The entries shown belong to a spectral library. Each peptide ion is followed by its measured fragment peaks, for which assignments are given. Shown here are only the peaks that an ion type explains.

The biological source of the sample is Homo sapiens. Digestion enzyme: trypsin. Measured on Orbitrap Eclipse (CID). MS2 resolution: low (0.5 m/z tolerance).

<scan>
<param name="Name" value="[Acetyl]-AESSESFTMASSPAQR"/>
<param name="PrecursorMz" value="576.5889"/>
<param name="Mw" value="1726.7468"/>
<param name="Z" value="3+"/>
<m_z>243.1 330.1 399.2 417.1 471.3 497.7 542.3 548.2 558.5 620.2 629.2 645.3 656.3 691.0 699.8 716.4 743.4 762.4 777.3 807.8 881.3</m_z>
<ab>18 10 25 13 100 25 33 17 83 32 7 78 38 8 41 30 81 8 9 12 7</ab>
<annotation>"b(2)" "b(3)" "b(4)-H2O" "b(4)" "y(4)" "b(9)-H2O 2+" "b(10) 2+" "y(10) 2+" "y(5)" "b(12)-H2O 2+" "b(12) 2+" "y(6)" "y(12) 2+" "y(13)-H2O 2+" "y(13) 2+" "y(7)" "y(14) 2+" "b(7)-H2O" "b(15) 2+" "y(15) 2+" "b(8)"</annotation>
</scan>
Reliability: 99%

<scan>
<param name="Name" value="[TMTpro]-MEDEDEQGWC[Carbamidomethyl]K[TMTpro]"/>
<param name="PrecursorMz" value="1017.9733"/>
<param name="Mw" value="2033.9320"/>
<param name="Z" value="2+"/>
<m_z>436.3 451.4 565.3 611.4 680.4 797.4 809.3 854.5 855.4 924.5 925.6 965.5 982.5 1053.5 1093.5 1111.6 1153.6 1181.6 1209.6 1226.6 1238.6 1337.6 1355.7 1356.6 1396.7 1424.7 1425.7 1470.7 1581.7 1584.7 1585.6 1599.8 1600.8</m_z>
<ab>12 23 18 43 51 21 16 48 8 100 5 13 20 34 19 66 5 33 6 20 28 12 52 6 11 37 5 25 6 32 5 27 6</ab>
<annotation>"b(1)" "y(1)" "b(2)" "y(2)" "b(3)" "y(3)" "b(4)" "y(4)" "y(4) M+1" "b(5)" "b(5) M+1" "y(5)-NH3" "y(5)" "b(6)" "y(6)-H2O" "y(6)" "a(7)" "b(7)" "y(7)-NH3" "y(7)" "b(8)" "y(8)-H2O" "y(8)" "y(8) M+1" "a(9)" "b(9)" "b(9) M+1" "y(9)" "y(10)-H2O" "b(10)" "b(10) M+1" "y(10)" "y(10) M+1"</annotation>
</scan>
Reliability: 99%

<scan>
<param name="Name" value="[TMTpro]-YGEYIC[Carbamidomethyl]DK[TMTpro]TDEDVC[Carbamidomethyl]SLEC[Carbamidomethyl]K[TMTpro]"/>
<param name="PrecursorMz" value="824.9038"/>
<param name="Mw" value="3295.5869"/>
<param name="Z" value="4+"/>
<m_z>451.4 452.4 611.4 612.4 654.4 722.4 740.4 741.4 853.4 870.2 927.8 930.6 940.5 992.0 1049.8 1090.3 1099.4 1179.3 1222.9 1344.0</m_z>
<ab>41 7 100 24 7 12 59 31 18 26 16 17 10 19 38 6 81 36 9 20</ab>
<annotation>"y(1)" "y(1) M+1" "y(2)" "y(2) M+1" "b(3)" "y(9) 2+ or y(3)-H2O" "y(3)" "y(3) M+1" "y(4)" "b(9) 2+" "b(10) 2+" "b(5)" "y(5)" "b(11) 2+" "b(12) 2+" "b(13)-H2O 2+" "b(13) 2+" "b(14) 2+" "b(15) 2+" "b(17) 2+"</annotation>
</scan>
Reliability: 99%

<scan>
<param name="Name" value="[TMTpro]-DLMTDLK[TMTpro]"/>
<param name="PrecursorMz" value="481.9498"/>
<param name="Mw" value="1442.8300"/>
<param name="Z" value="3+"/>
<m_z>282.8 332.7 340.3 374.2 381.8 383.3 390.8 420.3 431.8 440.8 451.3 452.3 488.3 497.3 503.9 533.4 564.5 565.4 664.4 679.5 765.4 880.5 881.4</m_z>
<ab>8 8 4 7 7 10 11 2 31 11 100 3 3 22 3 8 14 1 21 5 5 32 3</ab>
<annotation>"y(2) 2+" "b(3) 2+" "y(3) 2+" "b(4)-H2O 2+" "y(4)-H2O 2+" "b(4) 2+" "y(4) 2+" "b(1)" "b(5)-H2O 2+" "b(5) 2+" "y(1)" "y(1) M+1" "b(6)-H2O 2+" "b(6) 2+" "y(6)-H2O 2+" "b(2)" "y(2)" "y(2) M+1" "b(3)" "y(3)" "b(4)" "b(5)" "b(5) M+1"</annotation>
</scan>
Reliability: 90%

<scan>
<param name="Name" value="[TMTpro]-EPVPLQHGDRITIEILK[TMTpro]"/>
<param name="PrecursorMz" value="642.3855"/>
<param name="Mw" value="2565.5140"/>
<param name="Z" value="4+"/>
<m_z>282.8 434.4 451.4 452.3 533.9 550.1 564.4 565.4 587.9 668.6 677.5 731.6 800.2 806.7 824.6 840.6 864.0 881.1 945.5 1002.3</m_z>
<ab>6 11 100 13 12 10 57 12 11 64 13 24 35 7 7 7 7 13 30 26</ab>
<annotation>"y(2) 2+" "b(1) or y(1)-NH3" "y(1)" "y(1) M+1" "y(11) 3+" "b(12) 3+" "y(2)" "y(2) M+1" "b(13) 3+" "b(15) 3+" "y(3)" "y(10) 2+" "y(11) 2+" "y(4)" "b(12) 2+" "b(5)" "y(12) 2+" "b(13) 2+" "b(14) 2+" "b(15) 2+"</annotation>
</scan>
Reliability: 99%